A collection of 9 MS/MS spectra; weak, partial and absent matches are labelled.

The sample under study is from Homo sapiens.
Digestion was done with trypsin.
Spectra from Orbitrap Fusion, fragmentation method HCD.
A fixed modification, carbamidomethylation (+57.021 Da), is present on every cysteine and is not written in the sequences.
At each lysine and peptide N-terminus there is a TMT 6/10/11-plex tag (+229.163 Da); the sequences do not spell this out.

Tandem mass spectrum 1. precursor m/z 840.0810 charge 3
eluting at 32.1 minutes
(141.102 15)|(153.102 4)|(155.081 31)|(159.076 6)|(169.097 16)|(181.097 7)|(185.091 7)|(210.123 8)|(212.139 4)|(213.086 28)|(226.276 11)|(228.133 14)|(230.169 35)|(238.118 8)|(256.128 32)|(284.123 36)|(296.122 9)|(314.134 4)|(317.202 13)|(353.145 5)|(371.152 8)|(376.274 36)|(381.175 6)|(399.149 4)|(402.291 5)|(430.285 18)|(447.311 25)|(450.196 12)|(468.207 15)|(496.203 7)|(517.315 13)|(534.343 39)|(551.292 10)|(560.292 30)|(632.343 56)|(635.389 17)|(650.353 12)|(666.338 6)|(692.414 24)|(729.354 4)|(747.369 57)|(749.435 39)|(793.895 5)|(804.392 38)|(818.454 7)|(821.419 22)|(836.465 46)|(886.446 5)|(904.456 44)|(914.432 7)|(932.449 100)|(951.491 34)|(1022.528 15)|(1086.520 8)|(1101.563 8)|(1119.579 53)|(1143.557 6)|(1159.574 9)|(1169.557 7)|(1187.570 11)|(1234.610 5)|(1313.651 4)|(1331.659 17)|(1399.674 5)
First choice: SLSDN(deam)GQPGTPDPADSGGTSAK
Estimated confidence: 99%
Competing matches: none
Annotated peaks:
(141.102 15) "internal-PA-CO"|(153.102 4) "unassigned"|(155.081 31) "internal-PG"|(159.076 6) "internal-GT"|(169.097 16) "internal-PA"|(181.097 7) "unassigned"|(185.091 7) "internal-PD-CO"|(210.123 8) "unassigned"|(212.139 4) "unassigned"|(213.086 28) "internal-PD"|(226.276 11) "unassigned"|(228.133 14) "unassigned"|(230.169 35) "intact tag"|(238.118 8) "internal-PGT-H2O"|(256.128 32) "internal-PGT"|(284.123 36) "internal-DPA"|(296.122 9) "internal-TPD-H2O"|(314.134 4) "internal-TPD"|(317.202 13) "b1"|(353.145 5) "unassigned"|(371.152 8) "internal-GTPD"|(376.274 36) "y1"|(381.175 6) "internal-PDPA"|(399.149 4) "internal-DPAD"|(402.291 5) "a2"|(430.285 18) "b2"|(447.311 25) "y2"|(450.196 12) "unassigned"|(468.207 15) "internal-PGTPD"|(496.203 7) "internal-PDPAD"|(517.315 13) "b3"|(534.343 39) "y3"|(551.292 10) "y10-H2O^2"|(560.292 30) "y10^2"|(632.343 56) "b4"|(635.389 17) "y4"|(650.353 12) "unassigned"|(666.338 6) "y12^2"|(692.414 24) "y5"|(729.354 4) "b5-H2O"|(747.369 57) "b5"|(749.435 39) "y6"|(793.895 5) "y15^2"|(804.392 38) "b6"|(818.454 7) "y7-H2O"|(821.419 22) "unassigned"|(836.465 46) "y7"|(886.446 5) "unassigned"|(904.456 44) "a7"|(914.432 7) "b7-H2O"|(932.449 100) "b7"|(951.491 34) "y8"|(1022.528 15) "y9"|(1086.520 8) "b9"|(1101.563 8) "y10-H2O"|(1119.579 53) "y10"|(1143.557 6) "unassigned"|(1159.574 9) "a10"|(1169.557 7) "b10-H2O"|(1187.570 11) "b10"|(1234.610 5) "y11"|(1313.651 4) "y12-H2O"|(1331.659 17) "y12"|(1399.674 5) "unassigned"

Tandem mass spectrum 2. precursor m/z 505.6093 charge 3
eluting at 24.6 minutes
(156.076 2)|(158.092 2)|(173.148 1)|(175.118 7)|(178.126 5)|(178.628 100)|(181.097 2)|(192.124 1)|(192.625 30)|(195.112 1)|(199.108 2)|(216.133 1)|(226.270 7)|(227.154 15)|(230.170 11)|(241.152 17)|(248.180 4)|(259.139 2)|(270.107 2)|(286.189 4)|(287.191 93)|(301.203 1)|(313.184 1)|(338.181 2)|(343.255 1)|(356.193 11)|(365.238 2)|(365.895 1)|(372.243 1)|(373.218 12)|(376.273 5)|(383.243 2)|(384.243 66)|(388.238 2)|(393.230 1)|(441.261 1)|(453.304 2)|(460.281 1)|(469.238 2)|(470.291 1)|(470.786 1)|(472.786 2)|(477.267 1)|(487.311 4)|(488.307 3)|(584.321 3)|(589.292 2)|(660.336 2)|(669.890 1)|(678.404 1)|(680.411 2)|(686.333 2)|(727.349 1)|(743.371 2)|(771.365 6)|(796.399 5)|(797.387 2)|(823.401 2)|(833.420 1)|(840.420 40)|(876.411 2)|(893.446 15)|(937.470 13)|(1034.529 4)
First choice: GPPPPPT(-h2o)ASEPTR
Estimated confidence: 90%
Competing matches: none
Annotated peaks:
(156.076 2) "unassigned"|(158.092 2) "y1-NH3"|(173.148 1) "unassigned"|(175.118 7) "y1"|(178.126 5) "unassigned"|(178.628 100) "unassigned"|(181.097 2) "internal-PT(-h2o)"|(192.124 1) "unassigned"|(192.625 30) "unassigned"|(195.112 1) "internal-PP"|(199.108 2) "internal-PT"|(216.133 1) "unassigned"|(226.270 7) "unassigned"|(227.154 15) "unassigned"|(230.170 11) "intact tag"|(241.152 17) "unassigned"|(248.180 4) "unassigned"|(259.139 2) "y2-NH3"|(270.107 2) "unassigned"|(286.189 4) "unassigned"|(287.191 93) "b1"|(301.203 1) "unassigned"|(313.184 1) "unassigned"|(338.181 2) "unassigned"|(343.255 1) "unassigned"|(356.193 11) "y3-NH3"|(365.238 2) "unassigned"|(365.895 1) "unassigned"|(372.243 1) "unassigned"|(373.218 12) "y3"|(376.273 5) "unassigned"|(383.243 2) "unassigned"|(384.243 66) "b2"|(388.238 2) "unassigned"|(393.230 1) "unassigned"|(441.261 1) "unassigned"|(453.304 2) "a3"|(460.281 1) "unassigned"|(469.238 2) "y9^2"|(470.291 1) "unassigned"|(470.786 1) "unassigned"|(472.786 2) "unassigned"|(477.267 1) "unassigned"|(487.311 4) "unassigned"|(488.307 3) "unassigned"|(584.321 3) "unassigned"|(589.292 2) "y5"|(660.336 2) "unassigned"|(669.890 1) "unassigned"|(678.404 1) "unassigned"|(680.411 2) "unassigned"|(686.333 2) "unassigned"|(727.349 1) "unassigned"|(743.371 2) "y7"|(771.365 6) "unassigned"|(796.399 5) "unassigned"|(797.387 2) "unassigned"|(823.401 2) "unassigned"|(833.420 1) "unassigned"|(840.420 40) "y8"|(876.411 2) "unassigned"|(893.446 15) "unassigned"|(937.470 13) "y9"|(1034.529 4) "y10"

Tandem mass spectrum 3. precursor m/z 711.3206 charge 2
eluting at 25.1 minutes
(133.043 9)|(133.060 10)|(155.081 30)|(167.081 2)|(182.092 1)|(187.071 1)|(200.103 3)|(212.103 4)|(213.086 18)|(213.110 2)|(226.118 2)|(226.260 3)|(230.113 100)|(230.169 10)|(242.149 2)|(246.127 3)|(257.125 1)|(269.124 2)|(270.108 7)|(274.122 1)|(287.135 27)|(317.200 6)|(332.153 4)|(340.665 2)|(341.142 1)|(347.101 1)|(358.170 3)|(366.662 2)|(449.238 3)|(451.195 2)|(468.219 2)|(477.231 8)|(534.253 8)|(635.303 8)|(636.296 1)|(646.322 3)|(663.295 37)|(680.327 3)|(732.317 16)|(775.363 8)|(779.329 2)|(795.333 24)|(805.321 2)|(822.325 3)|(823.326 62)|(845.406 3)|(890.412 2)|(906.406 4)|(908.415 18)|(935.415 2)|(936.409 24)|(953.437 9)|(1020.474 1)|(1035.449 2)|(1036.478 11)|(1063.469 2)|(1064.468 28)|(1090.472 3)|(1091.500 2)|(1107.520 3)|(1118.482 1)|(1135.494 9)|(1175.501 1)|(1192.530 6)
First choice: SCGECIQAGPN
Estimated confidence: 99%
Competing matches: none
Annotated peaks:
(133.043 9) "imm C(cam)"|(133.060 10) "y1"|(155.081 30) "internal-GP"|(167.081 2) "unassigned"|(182.092 1) "unassigned"|(187.071 1) "internal-GE"|(200.103 3) "internal-QA"|(212.103 4) "y2-H2O"|(213.086 18) "y2-NH3"|(213.110 2) "unassigned"|(226.118 2) "internal-AGP"|(226.260 3) "unassigned"|(230.113 100) "y2"|(230.169 10) "intact tag"|(242.149 2) "internal-IQ"|(246.127 3) "internal-CI-CO"|(257.125 1) "internal-QAG"|(269.124 2) "y3-H2O"|(270.108 7) "y3-NH3"|(274.122 1) "internal-CI"|(287.135 27) "y3"|(317.200 6) "b1"|(332.153 4) "unassigned"|(340.665 2) "unassigned"|(341.142 1) "y4-NH3"|(347.101 1) "internal-CGE"|(358.170 3) "y4"|(366.662 2) "unassigned"|(449.238 3) "a2"|(451.195 2) "unassigned"|(468.219 2) "unassigned"|(477.231 8) "b2"|(534.253 8) "b3"|(635.303 8) "a4"|(636.296 1) "unassigned"|(646.322 3) "unassigned"|(663.295 37) "b4"|(680.327 3) "unassigned"|(732.317 16) "unassigned"|(775.363 8) "unassigned"|(779.329 2) "unassigned"|(795.333 24) "a5"|(805.321 2) "b5-H2O"|(822.325 3) "unassigned"|(823.326 62) "b5"|(845.406 3) "unassigned"|(890.412 2) "unassigned"|(906.406 4) "unassigned"|(908.415 18) "a6"|(935.415 2) "unassigned"|(936.409 24) "b6"|(953.437 9) "unassigned"|(1020.474 1) "unassigned"|(1035.449 2) "unassigned"|(1036.478 11) "a7"|(1063.469 2) "unassigned"|(1064.468 28) "b7"|(1090.472 3) "unassigned"|(1091.500 2) "unassigned"|(1107.520 3) "unassigned"|(1118.482 1) "b8-NH3"|(1135.494 9) "b8"|(1175.501 1) "b9-NH3"|(1192.530 6) "b9"

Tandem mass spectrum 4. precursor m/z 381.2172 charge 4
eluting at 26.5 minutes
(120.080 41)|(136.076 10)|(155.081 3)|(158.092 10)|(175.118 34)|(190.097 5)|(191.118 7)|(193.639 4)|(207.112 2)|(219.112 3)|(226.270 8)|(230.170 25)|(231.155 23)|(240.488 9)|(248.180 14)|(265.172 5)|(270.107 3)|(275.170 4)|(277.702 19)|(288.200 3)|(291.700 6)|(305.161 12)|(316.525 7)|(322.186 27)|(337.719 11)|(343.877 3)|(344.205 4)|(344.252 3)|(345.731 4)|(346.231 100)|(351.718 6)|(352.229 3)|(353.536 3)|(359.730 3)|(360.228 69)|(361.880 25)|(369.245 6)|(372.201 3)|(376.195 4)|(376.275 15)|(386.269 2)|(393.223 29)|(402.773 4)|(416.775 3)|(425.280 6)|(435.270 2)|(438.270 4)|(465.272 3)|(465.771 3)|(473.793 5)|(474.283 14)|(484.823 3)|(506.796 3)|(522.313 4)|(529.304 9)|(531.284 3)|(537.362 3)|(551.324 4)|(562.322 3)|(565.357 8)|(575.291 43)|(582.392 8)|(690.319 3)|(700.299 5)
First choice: RPVHLDQ(-nh3)AAFR
Estimated confidence: 90%
Competing matches: none
Annotated peaks:
(120.080 41) "imm F"|(136.076 10) "unassigned"|(155.081 3) "unassigned"|(158.092 10) "y1-NH3"|(175.118 34) "y1"|(190.097 5) "unassigned"|(191.118 7) "internal-AF-CO"|(193.639 4) "b1^2"|(207.112 2) "unassigned"|(219.112 3) "internal-AF"|(226.270 8) "unassigned"|(230.170 25) "intact tag"|(231.155 23) "unassigned"|(240.488 9) "b4^3"|(248.180 14) "unassigned"|(265.172 5) "unassigned"|(270.107 3) "unassigned"|(275.170 4) "unassigned"|(277.702 19) "unassigned"|(288.200 3) "unassigned"|(291.700 6) "b3^2"|(305.161 12) "y2-NH3"|(316.525 7) "b6^3"|(322.186 27) "y2"|(337.719 11) "unassigned"|(343.877 3) "unassigned"|(344.205 4) "unassigned"|(344.252 3) "unassigned"|(345.731 4) "unassigned"|(346.231 100) "unassigned"|(351.718 6) "b4-NH3^2"|(352.229 3) "unassigned"|(353.536 3) "b7^3"|(359.730 3) "unassigned"|(360.228 69) "b4^2"|(361.880 25) "unassigned"|(369.245 6) "unassigned"|(372.201 3) "unassigned"|(376.195 4) "y3-NH3"|(376.275 15) "unassigned"|(386.269 2) "b1"|(393.223 29) "y3"|(402.773 4) "unassigned"|(416.775 3) "b5^2"|(425.280 6) "unassigned"|(435.270 2) "unassigned"|(438.270 4) "unassigned"|(465.272 3) "b6-H2O^2"|(465.771 3) "b6-NH3^2"|(473.793 5) "unassigned"|(474.283 14) "b6^2"|(484.823 3) "unassigned"|(506.796 3) "unassigned"|(522.313 4) "unassigned"|(529.304 9) "unassigned"|(531.284 3) "unassigned"|(537.362 3) "unassigned"|(551.324 4) "unassigned"|(562.322 3) "unassigned"|(565.357 8) "b3-NH3"|(575.291 43) "y5"|(582.392 8) "b3"|(690.319 3) "y6"|(700.299 5) "unassigned"

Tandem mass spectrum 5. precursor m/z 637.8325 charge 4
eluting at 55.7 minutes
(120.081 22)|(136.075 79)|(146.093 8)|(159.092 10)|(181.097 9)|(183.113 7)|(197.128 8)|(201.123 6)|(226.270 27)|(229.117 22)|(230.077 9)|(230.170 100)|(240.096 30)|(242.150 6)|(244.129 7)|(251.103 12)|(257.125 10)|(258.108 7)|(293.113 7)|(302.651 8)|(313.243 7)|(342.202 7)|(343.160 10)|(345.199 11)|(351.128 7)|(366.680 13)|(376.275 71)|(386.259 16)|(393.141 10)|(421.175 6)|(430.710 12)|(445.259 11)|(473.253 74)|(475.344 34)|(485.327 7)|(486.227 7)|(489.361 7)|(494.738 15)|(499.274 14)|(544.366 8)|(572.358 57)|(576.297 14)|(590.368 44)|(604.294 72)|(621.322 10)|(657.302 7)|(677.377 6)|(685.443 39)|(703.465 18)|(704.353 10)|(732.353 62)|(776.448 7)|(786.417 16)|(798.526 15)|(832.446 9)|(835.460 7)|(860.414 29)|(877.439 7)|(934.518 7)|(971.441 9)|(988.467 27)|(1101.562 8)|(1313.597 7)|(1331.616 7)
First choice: no peptide assigned

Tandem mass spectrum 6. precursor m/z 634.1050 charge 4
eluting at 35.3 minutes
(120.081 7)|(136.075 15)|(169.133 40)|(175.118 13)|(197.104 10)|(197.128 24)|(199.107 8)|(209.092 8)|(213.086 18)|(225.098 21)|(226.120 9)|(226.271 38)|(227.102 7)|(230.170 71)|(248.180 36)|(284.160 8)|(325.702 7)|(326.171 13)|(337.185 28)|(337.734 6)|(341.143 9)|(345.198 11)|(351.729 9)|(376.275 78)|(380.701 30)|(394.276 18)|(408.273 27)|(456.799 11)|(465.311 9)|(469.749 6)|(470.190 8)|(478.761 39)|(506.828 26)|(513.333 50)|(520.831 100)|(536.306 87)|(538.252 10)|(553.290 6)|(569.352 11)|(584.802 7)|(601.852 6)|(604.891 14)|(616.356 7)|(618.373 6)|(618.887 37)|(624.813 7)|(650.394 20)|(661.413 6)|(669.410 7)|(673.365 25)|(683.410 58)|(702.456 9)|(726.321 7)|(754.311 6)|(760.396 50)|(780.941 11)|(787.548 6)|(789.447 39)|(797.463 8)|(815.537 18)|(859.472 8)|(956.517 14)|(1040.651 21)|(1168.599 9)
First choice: DKLPQPVQ(deam)PDPVSHCK
Estimated confidence: 99%
Competing matches: none
Annotated peaks:
(120.081 7) "unassigned"|(136.075 15) "unassigned"|(169.133 40) "internal-PV-CO"|(175.118 13) "unassigned"|(197.104 10) "internal-SH-CO"|(197.128 24) "internal-PV"|(199.107 8) "internal-Q(deam)P-CO"|(209.092 8) "unassigned"|(213.086 18) "internal-PD"|(225.098 21) "internal-SH"|(226.120 9) "internal-PQ"|(226.271 38) "unassigned"|(227.102 7) "internal-Q(deam)P"|(230.170 71) "intact tag"|(248.180 36) "unassigned"|(284.160 8) "internal-PVS"|(325.702 7) "unassigned"|(326.171 13) "internal-PVQ(deam)"|(337.185 28) "y3^2"|(337.734 6) "unassigned"|(341.143 9) "unassigned"|(345.198 11) "b1"|(351.729 9) "b2^2"|(376.275 78) "y1"|(380.701 30) "y4^2"|(394.276 18) "unassigned"|(408.273 27) "b3^2"|(456.799 11) "b4^2"|(465.311 9) "unassigned"|(469.749 6) "unassigned"|(470.190 8) "unassigned"|(478.761 39) "y6^2"|(506.828 26) "unassigned"|(513.333 50) "unassigned"|(520.831 100) "b5^2"|(536.306 87) "y2"|(538.252 10) "internal-PVQ(deam)PD"|(553.290 6) "unassigned"|(569.352 11) "b6^2"|(584.802 7) "y8^2"|(601.852 6) "unassigned"|(604.891 14) "unassigned"|(616.356 7) "unassigned"|(618.373 6) "unassigned"|(618.887 37) "b7^2"|(624.813 7) "unassigned"|(650.394 20) "unassigned"|(661.413 6) "unassigned"|(669.410 7) "unassigned"|(673.365 25) "y3"|(683.410 58) "b8^2"|(702.456 9) "b2"|(726.321 7) "unassigned"|(754.311 6) "unassigned"|(760.396 50) "y4"|(780.941 11) "b10-NH3^2"|(787.548 6) "a3"|(789.447 39) "b10^2"|(797.463 8) "unassigned"|(815.537 18) "b3"|(859.472 8) "y5"|(956.517 14) "y6"|(1040.651 21) "b5"|(1168.599 9) "y8"

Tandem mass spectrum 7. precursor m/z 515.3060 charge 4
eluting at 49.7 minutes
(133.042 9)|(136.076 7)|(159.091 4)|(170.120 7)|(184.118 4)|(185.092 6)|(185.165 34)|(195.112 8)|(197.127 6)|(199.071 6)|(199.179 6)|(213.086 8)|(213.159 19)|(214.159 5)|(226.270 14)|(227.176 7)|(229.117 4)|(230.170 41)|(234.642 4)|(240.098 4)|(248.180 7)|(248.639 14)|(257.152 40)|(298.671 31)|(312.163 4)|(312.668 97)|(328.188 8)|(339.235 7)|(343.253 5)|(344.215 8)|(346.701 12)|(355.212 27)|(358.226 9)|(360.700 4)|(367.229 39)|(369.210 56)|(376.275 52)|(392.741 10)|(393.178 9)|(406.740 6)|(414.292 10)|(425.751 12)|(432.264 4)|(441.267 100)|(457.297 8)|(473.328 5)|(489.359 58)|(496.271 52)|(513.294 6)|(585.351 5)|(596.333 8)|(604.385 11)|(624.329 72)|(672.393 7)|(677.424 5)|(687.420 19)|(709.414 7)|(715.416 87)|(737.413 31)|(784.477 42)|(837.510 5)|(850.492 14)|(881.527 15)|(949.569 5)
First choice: HEQILVLDPPT(-h2o)DLK
Estimated confidence: 85%
Competing matches: another sequence or form (15%)
Annotated peaks:
(133.042 9) "unassigned"|(136.076 7) "unassigned"|(159.091 4) "unassigned"|(170.120 7) "unassigned"|(184.118 4) "b1^2"|(185.092 6) "internal-DP-CO"|(185.165 34) "internal-LV-CO"|(195.112 8) "internal-PP"|(197.127 6) "unassigned"|(199.071 6) "internal-T(-h2o)D"|(199.179 6) "internal-IL-CO"|(213.086 8) "internal-DP"|(213.159 19) "internal-LV"|(214.159 5) "unassigned"|(226.270 14) "unassigned"|(227.176 7) "internal-IL"|(229.117 4) "internal-LD"|(230.170 41) "intact tag"|(234.642 4) "unassigned"|(240.098 4) "unassigned"|(248.180 7) "unassigned"|(248.639 14) "b2^2"|(257.152 40) "unassigned"|(298.671 31) "unassigned"|(312.163 4) "unassigned"|(312.668 97) "b3^2"|(328.188 8) "internal-VLD"|(339.235 7) "a1"|(343.253 5) "unassigned"|(344.215 8) "y4^2"|(346.701 12) "unassigned"|(355.212 27) "unassigned"|(358.226 9) "unassigned"|(360.700 4) "b4-NH3^2"|(367.229 39) "b1"|(369.210 56) "b4^2"|(376.275 52) "y1"|(392.741 10) "y5^2"|(393.178 9) "internal-DPPT(-h2o)"|(406.740 6) "unassigned"|(414.292 10) "unassigned"|(425.751 12) "b5^2"|(432.264 4) "y6-H2O^2"|(441.267 100) "y6^2"|(457.297 8) "unassigned"|(473.328 5) "unassigned"|(489.359 58) "y2"|(496.271 52) "b2"|(513.294 6) "unassigned"|(585.351 5) "unassigned"|(596.333 8) "a3"|(604.385 11) "y3"|(624.329 72) "b3"|(672.393 7) "unassigned"|(677.424 5) "unassigned"|(687.420 19) "y4"|(709.414 7) "a4"|(715.416 87) "unassigned"|(737.413 31) "b4"|(784.477 42) "y5"|(837.510 5) "unassigned"|(850.492 14) "b5"|(881.527 15) "y6"|(949.569 5) "b6"

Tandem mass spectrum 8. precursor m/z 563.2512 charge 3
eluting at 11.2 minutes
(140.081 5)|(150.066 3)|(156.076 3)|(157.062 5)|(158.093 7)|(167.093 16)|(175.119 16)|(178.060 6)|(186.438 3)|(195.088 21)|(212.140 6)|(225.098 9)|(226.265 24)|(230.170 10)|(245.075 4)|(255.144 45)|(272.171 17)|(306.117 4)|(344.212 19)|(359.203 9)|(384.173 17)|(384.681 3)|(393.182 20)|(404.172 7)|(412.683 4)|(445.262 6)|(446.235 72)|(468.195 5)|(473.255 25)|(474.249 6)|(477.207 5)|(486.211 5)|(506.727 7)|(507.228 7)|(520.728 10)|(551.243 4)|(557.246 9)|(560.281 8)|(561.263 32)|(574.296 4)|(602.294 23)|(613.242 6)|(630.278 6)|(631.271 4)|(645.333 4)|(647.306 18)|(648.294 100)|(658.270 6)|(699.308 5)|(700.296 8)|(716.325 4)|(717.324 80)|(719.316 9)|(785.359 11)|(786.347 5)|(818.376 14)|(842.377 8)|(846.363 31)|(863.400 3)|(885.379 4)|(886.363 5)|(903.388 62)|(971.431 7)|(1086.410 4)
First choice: NEEDEGHSN(deam)SSPR
Estimated confidence: 99%
Competing matches: none
Annotated peaks:
(140.081 5) "unassigned"|(150.066 3) "unassigned"|(156.076 3) "unassigned"|(157.062 5) "unassigned"|(158.093 7) "y1-NH3"|(167.093 16) "internal-GH-CO"|(175.119 16) "y1"|(178.060 6) "unassigned"|(186.438 3) "unassigned"|(195.088 21) "internal-GH"|(212.140 6) "unassigned"|(225.098 9) "internal-HS"|(226.265 24) "unassigned"|(230.170 10) "intact tag"|(245.075 4) "internal-ED"|(255.144 45) "y2-NH3"|(272.171 17) "y2"|(306.117 4) "unassigned"|(344.212 19) "b1"|(359.203 9) "y3"|(384.173 17) "y7-H2O^2"|(384.681 3) "unassigned"|(393.182 20) "y7^2"|(404.172 7) "unassigned"|(412.683 4) "y8-H2O^2"|(445.262 6) "a2"|(446.235 72) "y4"|(468.195 5) "unassigned"|(473.255 25) "b2"|(474.249 6) "unassigned"|(477.207 5) "y9-H2O^2"|(486.211 5) "y9^2"|(506.727 7) "unassigned"|(507.228 7) "unassigned"|(520.728 10) "b7^2"|(551.243 4) "unassigned"|(557.246 9) "precursor-H2O^3"|(560.281 8) "unassigned"|(561.263 32) "y5"|(574.296 4) "a3"|(602.294 23) "b3"|(613.242 6) "b9-NH3^2"|(630.278 6) "y6-H2O"|(631.271 4) "y6-NH3"|(645.333 4) "unassigned"|(647.306 18) "unassigned"|(648.294 100) "y6"|(658.270 6) "unassigned"|(699.308 5) "b4-H2O"|(700.296 8) "b4-NH3"|(716.325 4) "unassigned"|(717.324 80) "b4"|(719.316 9) "unassigned"|(785.359 11) "y7"|(786.347 5) "unassigned"|(818.376 14) "a5"|(842.377 8) "y8"|(846.363 31) "b5"|(863.400 3) "unassigned"|(885.379 4) "b6-H2O"|(886.363 5) "b6-NH3"|(903.388 62) "b6"|(971.431 7) "unassigned"|(1086.410 4) "unassigned"

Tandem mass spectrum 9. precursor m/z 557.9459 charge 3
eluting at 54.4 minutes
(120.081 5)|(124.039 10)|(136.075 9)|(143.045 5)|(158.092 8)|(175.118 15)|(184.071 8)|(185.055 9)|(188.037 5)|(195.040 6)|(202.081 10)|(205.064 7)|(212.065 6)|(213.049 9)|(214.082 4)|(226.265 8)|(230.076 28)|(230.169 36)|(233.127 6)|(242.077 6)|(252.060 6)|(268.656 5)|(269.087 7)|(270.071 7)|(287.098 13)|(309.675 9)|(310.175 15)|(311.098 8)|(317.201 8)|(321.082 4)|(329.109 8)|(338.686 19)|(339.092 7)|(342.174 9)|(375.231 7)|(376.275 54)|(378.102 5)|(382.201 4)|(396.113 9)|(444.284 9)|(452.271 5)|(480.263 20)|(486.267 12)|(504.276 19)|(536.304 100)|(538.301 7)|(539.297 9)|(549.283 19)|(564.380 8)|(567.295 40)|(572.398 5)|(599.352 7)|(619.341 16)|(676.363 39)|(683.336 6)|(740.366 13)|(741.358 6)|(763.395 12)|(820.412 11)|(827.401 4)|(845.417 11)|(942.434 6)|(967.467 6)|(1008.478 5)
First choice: SYSPYDMLE(-h2o)SIR
Estimated confidence: 50%
Competing matches: SYSPYDMLES(-h2o)IR (15%); SYSPYD(-h2o)MLESIR (10%); another sequence or form (25%)
Annotated peaks, taking the likeliest candidate:
(120.081 5) "unassigned"|(124.039 10) "unassigned"|(136.075 9) "imm Y"|(143.045 5) "unassigned"|(158.092 8) "y1-NH3"|(175.118 15) "y1"|(184.071 8) "unassigned"|(185.055 9) "unassigned"|(188.037 5) "unassigned"|(195.040 6) "unassigned"|(202.081 10) "unassigned"|(205.064 7) "unassigned"|(212.065 6) "unassigned"|(213.049 9) "unassigned"|(214.082 4) "unassigned"|(226.265 8) "unassigned"|(230.076 28) "unassigned"|(230.169 36) "intact tag"|(233.127 6) "unassigned"|(242.077 6) "unassigned"|(252.060 6) "unassigned"|(268.656 5) "unassigned"|(269.087 7) "unassigned"|(270.071 7) "unassigned"|(287.098 13) "unassigned"|(309.675 9) "unassigned"|(310.175 15) "unassigned"|(311.098 8) "unassigned"|(317.201 8) "b1"|(321.082 4) "unassigned"|(329.109 8) "unassigned"|(338.686 19) "unassigned"|(339.092 7) "unassigned"|(342.174 9) "unassigned"|(375.231 7) "y3"|(376.275 54) "unassigned"|(378.102 5) "unassigned"|(382.201 4) "unassigned"|(396.113 9) "unassigned"|(444.284 9) "unassigned"|(452.271 5) "a2"|(480.263 20) "b2"|(486.267 12) "y4"|(504.276 19) "unassigned"|(536.304 100) "unassigned"|(538.301 7) "unassigned"|(539.297 9) "a3"|(549.283 19) "b3-H2O"|(564.380 8) "unassigned"|(567.295 40) "b3"|(572.398 5) "unassigned"|(599.352 7) "y5"|(619.341 16) "unassigned"|(676.363 39) "unassigned"|(683.336 6) "unassigned"|(740.366 13) "unassigned"|(741.358 6) "unassigned"|(763.395 12) "unassigned"|(820.412 11) "unassigned"|(827.401 4) "b5"|(845.417 11) "y7"|(942.434 6) "b6"|(967.467 6) "unassigned"|(1008.478 5) "y8"